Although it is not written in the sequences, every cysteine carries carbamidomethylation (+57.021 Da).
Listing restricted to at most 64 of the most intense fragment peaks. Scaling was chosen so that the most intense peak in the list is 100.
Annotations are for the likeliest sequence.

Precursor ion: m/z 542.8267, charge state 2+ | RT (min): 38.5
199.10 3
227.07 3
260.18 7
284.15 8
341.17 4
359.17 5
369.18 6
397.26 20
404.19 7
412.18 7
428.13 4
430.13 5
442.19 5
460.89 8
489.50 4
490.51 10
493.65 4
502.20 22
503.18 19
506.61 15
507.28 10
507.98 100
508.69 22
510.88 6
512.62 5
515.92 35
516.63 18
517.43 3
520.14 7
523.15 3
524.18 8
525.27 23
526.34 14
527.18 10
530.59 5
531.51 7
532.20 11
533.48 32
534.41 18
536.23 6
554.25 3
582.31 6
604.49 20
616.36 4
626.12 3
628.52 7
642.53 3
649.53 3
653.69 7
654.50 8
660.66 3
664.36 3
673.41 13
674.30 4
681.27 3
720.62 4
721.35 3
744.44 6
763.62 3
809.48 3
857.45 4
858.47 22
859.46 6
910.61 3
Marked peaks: 404.19: y3; 616.36: y5; 673.41: y6; 744.44: y7; 858.47: y8; 227.07: b2; 341.17: b3; 412.18: b4; 582.31: b6; 809.48: b8; 910.61: b9; 664.36: b7-NH3; 199.10: a2; 533.48: precursor-H2O++; 674.30: y6 iso1; 859.46: y8 iso1
Best hit: LINAGIVQTR
Confidence: 99%
Other contenders: n/a
Modifications: none
Formula: C47H85N15O14
Mass error: -1.1 ppm
Matched intensity: 19%
Backbone bonds with an ion: 8 of 9
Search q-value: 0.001
Observed mass: 1083.639 Da
Stretches of unproven order: none

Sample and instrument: Proteolytic enzyme: trypsin. Dissociation method: CID. Fragment m/z values are accurate only to about 0.5.